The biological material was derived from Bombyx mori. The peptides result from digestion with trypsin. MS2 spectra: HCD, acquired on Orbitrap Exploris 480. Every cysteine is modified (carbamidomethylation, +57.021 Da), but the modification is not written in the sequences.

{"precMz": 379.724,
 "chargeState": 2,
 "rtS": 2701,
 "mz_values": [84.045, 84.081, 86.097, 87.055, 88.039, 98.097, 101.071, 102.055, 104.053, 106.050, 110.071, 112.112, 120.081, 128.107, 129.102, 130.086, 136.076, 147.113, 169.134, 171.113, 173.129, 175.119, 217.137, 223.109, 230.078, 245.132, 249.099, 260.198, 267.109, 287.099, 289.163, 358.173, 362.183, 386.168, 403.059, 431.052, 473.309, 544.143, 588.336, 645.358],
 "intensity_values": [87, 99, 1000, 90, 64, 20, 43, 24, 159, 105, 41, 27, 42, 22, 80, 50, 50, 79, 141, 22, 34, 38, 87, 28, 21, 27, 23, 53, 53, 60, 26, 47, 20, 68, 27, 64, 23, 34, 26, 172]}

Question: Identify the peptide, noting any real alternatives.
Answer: LGDNVLK
Probability correct: 99%

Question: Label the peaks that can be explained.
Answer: 84.081 -> immonium K-NH3; 86.097 -> immonium L/I; 87.055 -> immonium N; 88.039 -> immonium D; 129.102 -> y1-H2O+; 130.086 -> y1-NH3+; 147.113 -> y1+; 171.113 -> b2+; 230.078 -> internal DN; 260.198 -> y2+; 287.099 -> internal GDN; 386.168 -> internal GDNV; 473.309 -> y4+; 588.336 -> y5+; 645.358 -> y6+

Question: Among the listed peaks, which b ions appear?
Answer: b2.